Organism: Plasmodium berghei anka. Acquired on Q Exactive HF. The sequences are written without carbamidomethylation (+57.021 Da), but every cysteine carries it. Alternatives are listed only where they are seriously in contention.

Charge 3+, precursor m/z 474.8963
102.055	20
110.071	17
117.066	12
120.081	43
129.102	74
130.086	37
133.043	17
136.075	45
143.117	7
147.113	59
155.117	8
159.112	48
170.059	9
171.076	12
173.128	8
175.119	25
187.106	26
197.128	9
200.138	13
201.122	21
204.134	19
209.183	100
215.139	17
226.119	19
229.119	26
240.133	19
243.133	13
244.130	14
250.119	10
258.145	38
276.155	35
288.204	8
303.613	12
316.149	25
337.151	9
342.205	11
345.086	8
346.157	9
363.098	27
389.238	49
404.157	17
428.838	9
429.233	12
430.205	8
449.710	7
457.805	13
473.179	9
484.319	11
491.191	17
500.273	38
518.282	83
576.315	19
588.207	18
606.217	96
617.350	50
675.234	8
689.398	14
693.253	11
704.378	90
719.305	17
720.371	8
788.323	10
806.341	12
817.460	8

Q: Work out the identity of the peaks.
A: 102.055 Imm-E; 129.102 y1-H2O; 130.086 y1-NH3; 133.043 Imm-C(cam); 147.113 y1; 159.112 internal SV-CO; 173.128 internal LS-CO; 187.106 internal SV; 201.122 internal LS; 215.139 internal EL-CO; 226.119 b2-H2O; 229.119 internal DL; 243.133 internal EL; 244.130 b2; 258.145 y2-H2O; 276.155 y2; 303.613 b5 2+; 316.149 internal SDL; 342.205 internal VEL; 345.086 internal CSD-H2O; 363.098 internal CSD; 389.238 y3; 404.157 b3; 429.233 internal LSVE; 473.179 b4-H2O; 491.191 b4; 500.273 y4-H2O; 518.282 y4; 588.207 b5-H2O; 606.217 b5; 617.350 y5; 704.378 y6; 719.305 b6; 788.323 b7-H2O; 806.341 b7; 817.460 y7

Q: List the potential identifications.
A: DKCSDLSVELEK, confident

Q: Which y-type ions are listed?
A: y1, y2, y3, y4, y5, y6 and y7.

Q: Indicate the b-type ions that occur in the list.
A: b2, b3, b4, b5, b6 and b7.